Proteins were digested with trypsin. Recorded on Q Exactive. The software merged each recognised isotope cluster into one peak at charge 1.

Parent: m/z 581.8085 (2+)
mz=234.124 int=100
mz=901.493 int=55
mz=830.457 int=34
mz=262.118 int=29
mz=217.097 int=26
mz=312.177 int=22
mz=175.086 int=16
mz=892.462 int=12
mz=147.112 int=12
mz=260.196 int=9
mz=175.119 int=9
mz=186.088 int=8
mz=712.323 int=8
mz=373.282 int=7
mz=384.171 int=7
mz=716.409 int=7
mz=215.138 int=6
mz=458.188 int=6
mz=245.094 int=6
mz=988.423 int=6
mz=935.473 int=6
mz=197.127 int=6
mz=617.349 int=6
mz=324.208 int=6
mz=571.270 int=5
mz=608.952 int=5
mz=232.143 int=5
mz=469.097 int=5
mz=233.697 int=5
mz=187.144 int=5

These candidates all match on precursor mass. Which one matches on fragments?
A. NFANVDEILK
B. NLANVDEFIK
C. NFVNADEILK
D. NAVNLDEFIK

Option A, NFANVDEILK.

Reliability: 99%
Explained peaks: {"y1": 147.112, "y2": 260.196, "y3": 373.282, "y5": 617.349, "y6": 716.409, "y7": 830.457, "y8": 901.493, "b2": 262.118, "b2-NH3": 245.094, "a2": 234.124, "internal AN": 186.088, "internal NVDE": 458.188}